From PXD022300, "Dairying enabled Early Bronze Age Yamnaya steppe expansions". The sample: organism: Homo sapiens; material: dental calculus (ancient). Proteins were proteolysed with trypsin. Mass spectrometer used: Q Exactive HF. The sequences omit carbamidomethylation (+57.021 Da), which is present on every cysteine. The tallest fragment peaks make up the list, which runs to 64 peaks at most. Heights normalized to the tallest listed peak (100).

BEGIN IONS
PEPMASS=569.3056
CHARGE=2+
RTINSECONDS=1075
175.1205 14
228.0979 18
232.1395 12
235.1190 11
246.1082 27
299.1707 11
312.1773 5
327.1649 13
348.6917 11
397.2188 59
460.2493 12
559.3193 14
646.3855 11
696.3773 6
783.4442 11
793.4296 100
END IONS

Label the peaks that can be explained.
y1 +R at 175.1205; y2 +G at 232.1395; y4 +VE at 460.2493; y5 +V at 559.3193; y6 +H at 696.3773; y6++ at 348.6917; y7 +P at 793.4296; y7++ at 397.2188; b3 +SGT at 246.1082; b3-H2O at 228.0979; b4-H2O at 327.1649; internal PH at 235.1190

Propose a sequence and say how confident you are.
1. SGTVPHVVEGR, confident

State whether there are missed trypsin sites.
Zero.

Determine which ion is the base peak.
m/z 793.4296: y7, the last 7 residues (PHVVEGR), charge 1+.